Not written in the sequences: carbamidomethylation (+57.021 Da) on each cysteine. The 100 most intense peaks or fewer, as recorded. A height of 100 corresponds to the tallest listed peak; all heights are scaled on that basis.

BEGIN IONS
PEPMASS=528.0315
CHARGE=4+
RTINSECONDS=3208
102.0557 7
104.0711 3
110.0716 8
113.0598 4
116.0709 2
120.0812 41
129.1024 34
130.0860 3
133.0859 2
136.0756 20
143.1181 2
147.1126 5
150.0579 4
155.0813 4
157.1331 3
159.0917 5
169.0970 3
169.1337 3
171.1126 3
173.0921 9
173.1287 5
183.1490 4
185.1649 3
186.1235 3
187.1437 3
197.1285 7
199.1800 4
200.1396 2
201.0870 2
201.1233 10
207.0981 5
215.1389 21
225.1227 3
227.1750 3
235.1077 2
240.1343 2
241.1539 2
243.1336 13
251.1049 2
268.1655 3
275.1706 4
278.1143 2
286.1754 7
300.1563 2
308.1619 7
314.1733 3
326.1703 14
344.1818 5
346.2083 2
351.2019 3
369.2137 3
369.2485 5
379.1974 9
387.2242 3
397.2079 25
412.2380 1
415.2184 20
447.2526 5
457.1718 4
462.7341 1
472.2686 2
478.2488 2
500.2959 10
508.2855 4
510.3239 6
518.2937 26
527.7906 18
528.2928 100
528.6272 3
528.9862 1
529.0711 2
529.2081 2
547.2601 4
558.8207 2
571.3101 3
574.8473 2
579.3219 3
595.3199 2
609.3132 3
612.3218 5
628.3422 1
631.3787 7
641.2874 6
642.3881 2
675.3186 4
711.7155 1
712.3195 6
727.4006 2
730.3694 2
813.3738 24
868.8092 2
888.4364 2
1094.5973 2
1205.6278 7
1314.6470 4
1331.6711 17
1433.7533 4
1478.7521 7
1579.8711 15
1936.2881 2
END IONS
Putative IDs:
#1 RAKDINQEVYNFLATAGAK - 0.99
Formula: C93H149N27O29; Mass error: -2.2 ppm; Explained intensity: 31%; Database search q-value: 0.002; Protein: Aconitate hydratase, mitochondrial (Aco2, Q99KI0); Residues: 142-160; Organism: Mus musculus; Neutral mass: 2108.097 Da
Labelled peaks: 102.0557 immonium E, 120.0812 immonium F, 129.1024 y1-H2O, 130.0860 y1-NH3, 136.0756 immonium Y, 147.1126 y1, 200.1396 y2-H2O, 201.1233 y2-NH3, 268.1655 int LAT-H2O, 275.1706 y3, 286.1754 int LAT, 346.2083 y4, 447.2526 y5, 478.2488 b8(2+), 518.2937 y6, 609.3132 b10(2+), 612.3218 b16(3+), 631.3787 y7, 1314.6470 b11-NH3, 1331.6711 b11, 1478.7521 b12

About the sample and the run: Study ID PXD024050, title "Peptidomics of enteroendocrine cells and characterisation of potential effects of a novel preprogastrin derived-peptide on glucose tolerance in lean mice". Sample origin: Mus musculus. Protein digestion was performed with trypsin. The measurements were made on Q Exactive.